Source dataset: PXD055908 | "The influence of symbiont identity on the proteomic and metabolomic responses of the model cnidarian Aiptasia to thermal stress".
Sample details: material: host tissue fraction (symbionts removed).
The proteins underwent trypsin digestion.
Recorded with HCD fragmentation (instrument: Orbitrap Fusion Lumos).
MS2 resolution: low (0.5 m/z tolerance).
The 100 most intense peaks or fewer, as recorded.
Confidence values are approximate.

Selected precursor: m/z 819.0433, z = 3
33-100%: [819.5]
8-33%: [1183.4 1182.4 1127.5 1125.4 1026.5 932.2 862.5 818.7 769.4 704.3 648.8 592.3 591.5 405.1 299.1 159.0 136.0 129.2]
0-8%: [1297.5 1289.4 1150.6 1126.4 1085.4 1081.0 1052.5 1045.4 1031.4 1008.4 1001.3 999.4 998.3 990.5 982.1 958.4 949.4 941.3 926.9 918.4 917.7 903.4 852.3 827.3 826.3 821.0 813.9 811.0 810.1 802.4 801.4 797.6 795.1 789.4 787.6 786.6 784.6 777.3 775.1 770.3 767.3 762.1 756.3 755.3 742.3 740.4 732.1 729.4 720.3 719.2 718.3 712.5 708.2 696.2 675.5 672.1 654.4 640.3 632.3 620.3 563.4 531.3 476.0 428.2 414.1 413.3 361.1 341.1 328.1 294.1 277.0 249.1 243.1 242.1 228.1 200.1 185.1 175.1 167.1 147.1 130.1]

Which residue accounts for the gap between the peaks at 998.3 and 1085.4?
The gap comes to 87.1. The residue that fits is serine (S), residue mass 87.0.

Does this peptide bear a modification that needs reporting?
Yes, it is modified: oxidation on M1 and carbamidomethylation on H15.

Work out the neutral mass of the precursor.
Neutral mass = 3 × (m/z − 1.00728) = 2454.108 Da.

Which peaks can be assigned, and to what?
y1 175.1
y3 361.1
y5 531.3
y6 632.3
y7 826.3
y8 941.3
y9 998.3
y10 1085.4
y11 1182.4
y11^2+ 592.3
y12^2+ 648.8
y14^2+ 769.4
y15^2+ 862.5
y16^2+ 926.9
y17^2+ 990.5
y18^2+ 1026.5
b2 277.0
b3 405.1
b4 476.0
b8 1031.4
b12^2+ 729.4
b15-18^2+ 903.4
a2 249.1
immonium W 159.0
y9 M+1 999.4
y11 M+1 1183.4

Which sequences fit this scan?
M[Oxidation]EQAQQWLQNPSGDH[Carbamidomethyl]TGIGER
Match confidence: very likely
Lower-ranked matches: M[Oxidation]EQAQQWLQNPSGD[Carbamidomethyl]HTGIGER (long shot)